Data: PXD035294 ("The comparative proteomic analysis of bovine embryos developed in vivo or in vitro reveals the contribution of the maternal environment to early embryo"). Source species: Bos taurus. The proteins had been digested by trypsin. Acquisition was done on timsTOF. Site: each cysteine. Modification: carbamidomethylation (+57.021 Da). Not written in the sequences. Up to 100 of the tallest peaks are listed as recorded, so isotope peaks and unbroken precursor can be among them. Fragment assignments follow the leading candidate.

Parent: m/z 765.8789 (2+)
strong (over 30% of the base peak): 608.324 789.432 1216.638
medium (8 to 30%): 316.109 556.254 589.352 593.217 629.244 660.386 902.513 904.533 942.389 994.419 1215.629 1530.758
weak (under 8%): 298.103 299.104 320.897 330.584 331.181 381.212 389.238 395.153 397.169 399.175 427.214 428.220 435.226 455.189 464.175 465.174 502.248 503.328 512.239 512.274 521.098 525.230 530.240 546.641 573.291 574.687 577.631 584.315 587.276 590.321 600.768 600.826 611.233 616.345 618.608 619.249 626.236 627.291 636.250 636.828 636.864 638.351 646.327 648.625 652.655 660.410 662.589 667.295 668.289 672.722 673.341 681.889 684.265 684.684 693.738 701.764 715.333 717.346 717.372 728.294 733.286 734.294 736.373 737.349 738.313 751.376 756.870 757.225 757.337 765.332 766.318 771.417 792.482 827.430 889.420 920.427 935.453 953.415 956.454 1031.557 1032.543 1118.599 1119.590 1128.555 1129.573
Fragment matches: y3 = 389.238 | y5 = 589.352 | y6 = 660.386 | y7 = 789.432 | y8 = 902.513 | y9 = 1031.557 | y10 = 1118.599 | y11 = 1215.629 | y11++ = 608.324 | b3 = 316.109 | b6 = 629.244 | b9 = 942.389 | y7-H2O = 771.417 | b3-H2O = 298.103 | b4-H2O = 395.153 | b6-H2O = 611.233 | p-H2O++ = 756.870 | internal PSEI = 427.214 | internal PSEIE = 556.254 | internal PSEIEA = 627.291
Best hit: EGEPSEIEASLEIK - secure
Calculated mass: 1529.7461 Da
Precursor mass error: -1.9 ppm
Intensity explained: 42%
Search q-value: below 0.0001
Taxon: Bos taurus
Order not shown by the fragments: E1-E3, S10-L11, E12-K14